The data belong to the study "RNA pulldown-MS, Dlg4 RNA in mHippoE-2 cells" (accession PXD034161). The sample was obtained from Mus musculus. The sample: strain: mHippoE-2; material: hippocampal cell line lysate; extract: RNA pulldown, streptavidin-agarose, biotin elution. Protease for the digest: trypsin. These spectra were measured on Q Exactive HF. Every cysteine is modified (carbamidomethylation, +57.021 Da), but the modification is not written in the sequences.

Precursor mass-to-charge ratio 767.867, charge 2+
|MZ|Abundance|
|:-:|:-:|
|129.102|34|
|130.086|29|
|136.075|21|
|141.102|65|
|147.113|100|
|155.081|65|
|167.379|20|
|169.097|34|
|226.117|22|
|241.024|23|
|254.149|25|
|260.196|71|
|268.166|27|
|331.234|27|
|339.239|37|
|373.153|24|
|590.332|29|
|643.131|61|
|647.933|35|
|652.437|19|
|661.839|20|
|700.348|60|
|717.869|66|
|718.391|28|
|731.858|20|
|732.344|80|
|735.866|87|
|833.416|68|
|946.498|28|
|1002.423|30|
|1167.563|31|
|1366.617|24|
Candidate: APGM[+15.9949]N[+0.9840]TIDQGMAALK, 95%
PTMs: oxidation on M4 and deamidation on N5
Explained intensity: 69%
Cleavages seen: 12 of 14
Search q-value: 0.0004
From protein: YTH domain-containing family protein 2 (Ythdf2, Q91YT7)
Observed mass: 1533.719 Da
Residues whose order the peaks leave open: N5-T6, M11-A12
Peaks accounted for: y1-H2O (129.102), y1-NH3 (130.086), a2 (141.102), y1 (147.113), int(PG) (155.081), b2 (169.097), b3 (226.117), y2 (260.196), y3 (331.234), b4 (373.153), y6 (590.332), y14-CH4SO^2+ (700.348), y7 (718.391), y14^2+ (732.344), parent-CH4SO^2+ (735.866), y8 (833.416), y9 (946.498), b10 (1002.423), y13 (1366.617)